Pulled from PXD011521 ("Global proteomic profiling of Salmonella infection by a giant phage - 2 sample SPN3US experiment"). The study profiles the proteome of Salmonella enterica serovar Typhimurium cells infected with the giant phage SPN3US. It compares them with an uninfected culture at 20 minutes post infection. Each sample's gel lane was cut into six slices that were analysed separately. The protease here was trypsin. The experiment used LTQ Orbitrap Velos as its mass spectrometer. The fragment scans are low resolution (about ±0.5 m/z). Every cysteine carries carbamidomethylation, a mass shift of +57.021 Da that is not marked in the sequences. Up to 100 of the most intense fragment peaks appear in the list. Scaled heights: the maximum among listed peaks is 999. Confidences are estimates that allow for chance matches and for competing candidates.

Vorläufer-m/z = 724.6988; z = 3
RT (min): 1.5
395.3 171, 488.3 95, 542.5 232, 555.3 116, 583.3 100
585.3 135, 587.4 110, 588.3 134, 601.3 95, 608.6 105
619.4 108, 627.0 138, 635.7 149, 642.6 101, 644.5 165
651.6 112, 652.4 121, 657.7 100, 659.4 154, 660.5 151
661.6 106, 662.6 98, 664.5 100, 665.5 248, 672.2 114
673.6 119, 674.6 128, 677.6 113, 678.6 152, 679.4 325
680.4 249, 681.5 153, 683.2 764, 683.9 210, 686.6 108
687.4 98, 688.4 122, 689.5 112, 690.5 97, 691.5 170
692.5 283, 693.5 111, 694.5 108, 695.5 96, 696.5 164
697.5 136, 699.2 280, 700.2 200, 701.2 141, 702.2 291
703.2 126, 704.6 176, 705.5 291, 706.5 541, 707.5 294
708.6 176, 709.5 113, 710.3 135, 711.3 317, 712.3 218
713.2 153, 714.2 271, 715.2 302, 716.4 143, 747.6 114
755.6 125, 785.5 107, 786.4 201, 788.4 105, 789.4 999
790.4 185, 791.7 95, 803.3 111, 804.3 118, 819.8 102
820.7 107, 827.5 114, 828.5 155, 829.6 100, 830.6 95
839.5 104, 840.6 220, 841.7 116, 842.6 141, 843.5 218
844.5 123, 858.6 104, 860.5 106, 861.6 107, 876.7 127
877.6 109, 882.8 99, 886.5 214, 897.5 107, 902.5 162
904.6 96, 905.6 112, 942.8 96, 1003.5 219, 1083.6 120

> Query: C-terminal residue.
Lysine (K).

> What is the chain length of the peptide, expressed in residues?
The peptide has 20 residues.

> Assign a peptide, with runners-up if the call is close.
DGDISILELNVTLPEAEESK
Probability: 99%

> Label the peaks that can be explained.
488.3 -> b5; 585.3 -> b11^2; 601.3 -> b6; 665.5 -> y12^2; 683.2 -> b13-H2O^2; 692.5 -> b13^2 or y6; 786.4 -> y14^2; 789.4 -> y7; 790.4 -> y7 M+1; 886.5 -> y16^2; 902.5 -> y8; 905.6 -> b17^2; 1003.5 -> y9

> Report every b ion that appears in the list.
b5, b6, b11 and b17.

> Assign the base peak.
At m/z 789.4 the ion is y7, which denotes the last 7 residues (PEAEESK), charge 1+.